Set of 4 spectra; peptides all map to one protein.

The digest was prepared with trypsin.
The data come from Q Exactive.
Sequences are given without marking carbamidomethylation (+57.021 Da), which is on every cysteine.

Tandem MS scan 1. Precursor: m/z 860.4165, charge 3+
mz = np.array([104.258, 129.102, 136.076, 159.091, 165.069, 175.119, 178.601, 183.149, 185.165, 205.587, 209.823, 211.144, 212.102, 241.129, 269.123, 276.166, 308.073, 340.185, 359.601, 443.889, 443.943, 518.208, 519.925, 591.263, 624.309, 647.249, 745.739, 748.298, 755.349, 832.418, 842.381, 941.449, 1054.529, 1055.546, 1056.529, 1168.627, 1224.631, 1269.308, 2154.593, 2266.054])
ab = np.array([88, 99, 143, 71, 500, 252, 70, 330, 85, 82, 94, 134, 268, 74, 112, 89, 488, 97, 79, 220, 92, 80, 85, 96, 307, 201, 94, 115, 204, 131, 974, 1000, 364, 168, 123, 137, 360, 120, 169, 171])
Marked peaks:
941.449  y8
842.381  y7
308.073  b2
1054.529  y9
1224.631  y11
183.149  internal PI-CO
624.309  y5
212.102  internal PN
175.119  y1
755.349  y6
647.249  b5
136.076  immonium Y
211.144  internal PI
748.298  b6
269.123  internal GPN
340.185  internal PIE
276.166  y2
518.208  b4
Candidates, best first:
1. M[Oxidation]CPIETPEGPNIGLIVSMANYTR: 99%

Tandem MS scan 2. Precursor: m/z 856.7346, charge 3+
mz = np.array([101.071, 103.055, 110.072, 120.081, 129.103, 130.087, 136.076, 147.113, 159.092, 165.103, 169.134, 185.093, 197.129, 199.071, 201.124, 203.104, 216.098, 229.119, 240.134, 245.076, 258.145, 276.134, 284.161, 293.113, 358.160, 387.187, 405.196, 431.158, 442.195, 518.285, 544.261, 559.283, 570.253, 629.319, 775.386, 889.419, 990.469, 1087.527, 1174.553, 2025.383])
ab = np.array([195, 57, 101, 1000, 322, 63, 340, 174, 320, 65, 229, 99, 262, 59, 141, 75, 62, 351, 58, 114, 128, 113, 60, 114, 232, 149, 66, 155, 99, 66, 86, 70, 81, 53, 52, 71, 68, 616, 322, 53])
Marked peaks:
120.081  immonium F
1087.527  y9
229.119  b2
136.076  immonium Y
129.103  y1-H2O
1174.553  y10
159.092  immonium W
197.129  internal PV
358.160  b3
169.134  internal PV-CO
101.071  immonium Q
147.113  y1
431.158  internal DEW
387.187  y3-H2O
201.124  a2
258.145  y2-H2O
245.076  internal DE
293.113  internal YE
276.134  internal FQ
442.195  internal PTNE
185.093  internal SP
544.261  y9++
570.253  internal PTNEQ
203.104  y3++
889.419  y7
559.283  internal PVFQS
990.469  y8
405.196  y3
518.285  y4
130.087  y1-NH3
216.098  internal QS
284.161  internal SPV
629.319  y5-NH3
775.386  y6
Candidates, best first:
1. LDEWYESPVFQSPTNEQIEEK: 99%

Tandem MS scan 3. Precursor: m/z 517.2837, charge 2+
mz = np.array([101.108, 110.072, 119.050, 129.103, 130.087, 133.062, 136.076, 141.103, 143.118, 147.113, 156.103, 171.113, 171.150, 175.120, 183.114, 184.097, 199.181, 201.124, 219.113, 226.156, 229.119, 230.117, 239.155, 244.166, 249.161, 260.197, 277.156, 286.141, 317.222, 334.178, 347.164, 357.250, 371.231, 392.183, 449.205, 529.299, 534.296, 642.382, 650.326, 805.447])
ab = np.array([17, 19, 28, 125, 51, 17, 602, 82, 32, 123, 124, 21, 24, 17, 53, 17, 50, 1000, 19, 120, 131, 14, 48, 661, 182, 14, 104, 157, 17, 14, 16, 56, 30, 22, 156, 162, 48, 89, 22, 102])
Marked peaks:
201.124  a2
244.166  y2
136.076  immonium Y
249.161  internal IY-CO
529.299  y5
286.141  internal LGD
449.205  internal YLGD
229.119  b2
129.103  y1-H2O
147.113  y1
226.156  y2-H2O
277.156  internal IY
805.447  y7
642.382  y6
357.250  y3
130.087  y1-NH3
143.118  internal LG-CO
392.183  b3
171.113  internal LG
101.108  immonium K
334.178  internal YLG
Candidates, best first:
1. DIYLGDIPK: 99%

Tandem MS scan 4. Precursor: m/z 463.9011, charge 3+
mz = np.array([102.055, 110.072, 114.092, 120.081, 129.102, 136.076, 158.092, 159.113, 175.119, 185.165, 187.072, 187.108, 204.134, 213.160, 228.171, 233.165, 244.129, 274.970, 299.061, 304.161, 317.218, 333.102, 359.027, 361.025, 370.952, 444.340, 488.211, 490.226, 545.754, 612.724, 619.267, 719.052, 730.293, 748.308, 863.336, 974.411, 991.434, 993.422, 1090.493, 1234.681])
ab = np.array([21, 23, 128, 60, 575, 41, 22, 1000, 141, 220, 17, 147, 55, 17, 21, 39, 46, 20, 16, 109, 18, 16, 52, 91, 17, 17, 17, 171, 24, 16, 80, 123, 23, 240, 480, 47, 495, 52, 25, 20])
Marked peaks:
159.113  a2
991.434  y8
863.336  y7
748.308  y6
185.165  internal VI-CO
490.226  y4
187.108  b2
175.119  y1
304.161  y2
619.267  y5
974.411  y8-NH3
244.129  internal KD
1090.493  y9
545.754  y9++
730.293  y6-H2O
158.092  y1-NH3
228.171  internal VK
102.055  immonium E
187.072  internal EG
213.160  internal VI
Candidates, best first:
1. SVIVKDEEGEER: 99%

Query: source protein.
DNA-directed RNA polymerase subunit beta (rpoB, A0A0B7GX19, Treponema phagedenis).

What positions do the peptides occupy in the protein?
DIYLGDIPK (129-137), SVIVKDEEGEER (252-263), MCPIETPEGPNIGLIVSMANYTR (525-547), LDEWYESPVFQSPTNEQIEEK (988-1008).

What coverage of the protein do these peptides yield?
The peptides include 65 of the 1174 residues of the protein (6%).